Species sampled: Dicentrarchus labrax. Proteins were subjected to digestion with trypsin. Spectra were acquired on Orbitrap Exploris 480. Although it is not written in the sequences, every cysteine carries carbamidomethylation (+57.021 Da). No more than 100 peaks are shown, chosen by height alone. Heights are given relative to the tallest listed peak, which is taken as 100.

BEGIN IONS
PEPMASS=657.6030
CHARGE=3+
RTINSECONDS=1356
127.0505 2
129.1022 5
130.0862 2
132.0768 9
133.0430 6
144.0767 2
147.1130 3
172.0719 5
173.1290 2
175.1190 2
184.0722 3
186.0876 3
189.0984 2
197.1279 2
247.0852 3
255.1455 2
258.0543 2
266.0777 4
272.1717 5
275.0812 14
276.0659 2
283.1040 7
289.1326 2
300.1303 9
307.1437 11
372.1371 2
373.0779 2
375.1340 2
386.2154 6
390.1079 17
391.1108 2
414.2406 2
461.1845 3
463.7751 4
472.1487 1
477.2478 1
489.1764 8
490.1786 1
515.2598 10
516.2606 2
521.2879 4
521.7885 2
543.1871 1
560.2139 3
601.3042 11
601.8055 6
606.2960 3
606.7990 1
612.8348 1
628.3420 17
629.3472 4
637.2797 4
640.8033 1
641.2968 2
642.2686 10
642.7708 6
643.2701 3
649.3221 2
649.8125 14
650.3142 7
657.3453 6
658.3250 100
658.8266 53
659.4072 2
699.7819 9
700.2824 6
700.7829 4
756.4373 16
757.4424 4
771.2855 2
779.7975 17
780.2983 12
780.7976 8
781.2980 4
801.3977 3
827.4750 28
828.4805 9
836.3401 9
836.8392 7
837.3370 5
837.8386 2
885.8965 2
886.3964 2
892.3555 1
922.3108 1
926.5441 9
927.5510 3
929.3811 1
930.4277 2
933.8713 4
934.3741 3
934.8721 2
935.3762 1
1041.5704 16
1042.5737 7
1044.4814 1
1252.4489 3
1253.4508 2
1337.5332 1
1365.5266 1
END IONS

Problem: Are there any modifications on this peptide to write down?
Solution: Yes, modified as follows: deamidation on N6.

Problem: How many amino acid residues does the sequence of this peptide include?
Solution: 17 residues in total.

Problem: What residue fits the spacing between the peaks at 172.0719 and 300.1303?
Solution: Taking the difference yields 128.0584, in agreement with glutamine (Q), residue mass 128.0586.

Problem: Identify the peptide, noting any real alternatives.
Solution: NGQICN[+0.9840]GRGTCDCGICK
Probability correct: 99%
Also possible: n/a

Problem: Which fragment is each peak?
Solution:
y1-18 129.1022
y1-17 130.0862
C(cam) immonium 133.0430
a2 144.0767
y1 147.1130
b2 172.0719
b3-17 283.1040
y2-18 289.1326
b3 300.1303
y2 307.1437
y4 477.2478
y5 637.2797
y11^2 642.2686
y11^2 iso1 642.7708
y11^2 iso2 643.2701
y12^2 699.7819
y12^2 iso1 700.2824
y12^2 iso2 700.7829
y13-17^2 771.2855
y13^2 779.7975
y13^2 iso1 780.2983
y13^2 iso2 780.7976
y13^2 iso3 781.2980
y14^2 836.3401
y14^2 iso1 836.8392
y14^2 iso2 837.3370
y14^2 iso3 837.8386

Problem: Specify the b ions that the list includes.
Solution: b2 and b3.

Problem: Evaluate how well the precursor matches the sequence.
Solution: The deviation from the calculated m/z of 657.6027 is +0.4 ppm.